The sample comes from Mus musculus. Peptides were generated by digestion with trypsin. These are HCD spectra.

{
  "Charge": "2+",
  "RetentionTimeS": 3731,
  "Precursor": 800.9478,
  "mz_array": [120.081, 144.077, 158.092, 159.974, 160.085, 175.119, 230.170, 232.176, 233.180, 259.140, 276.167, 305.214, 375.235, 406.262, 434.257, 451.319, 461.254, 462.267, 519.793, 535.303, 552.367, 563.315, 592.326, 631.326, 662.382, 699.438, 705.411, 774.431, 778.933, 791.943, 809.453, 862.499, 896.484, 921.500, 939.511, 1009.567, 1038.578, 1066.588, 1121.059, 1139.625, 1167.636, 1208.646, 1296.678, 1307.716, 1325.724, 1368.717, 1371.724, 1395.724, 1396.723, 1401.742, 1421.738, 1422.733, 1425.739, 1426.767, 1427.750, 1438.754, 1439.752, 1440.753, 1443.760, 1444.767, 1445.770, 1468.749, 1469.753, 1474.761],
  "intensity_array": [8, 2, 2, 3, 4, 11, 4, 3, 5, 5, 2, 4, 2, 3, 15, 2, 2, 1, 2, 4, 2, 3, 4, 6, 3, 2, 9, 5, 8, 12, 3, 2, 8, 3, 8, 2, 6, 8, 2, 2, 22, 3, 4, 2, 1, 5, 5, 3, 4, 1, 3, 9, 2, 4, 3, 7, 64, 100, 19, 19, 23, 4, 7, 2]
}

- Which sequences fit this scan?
  (+304.21)-ETGISFVTSVTR (0.99)

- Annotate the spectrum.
  1167.636: y11
434.257: b1
791.943: precursor-H2O 2+
175.119: y1
705.411: b4
939.511: b6
896.484: y8
1066.588: y10
120.081: immonium F
1038.578: b7
774.431: b5-H2O
259.140: y2-NH3
1426.767: b11
535.303: b2
592.326: b3
305.214: tag ion
809.453: y7
921.500: b6-H2O
563.315: y5
406.262: a1
1208.646: b9-H2O
662.382: y6
1139.625: b8
1009.567: y9
276.167: y2
158.092: y1-NH3
1307.716: b10-H2O
375.235: y3
1325.724: b10
462.267: y4

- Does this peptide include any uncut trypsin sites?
  There are none.

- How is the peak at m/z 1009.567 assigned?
  m/z 1009.567 is labelled y9, which refers to the last 9 residues (ISFVTSVTR), charge 1+.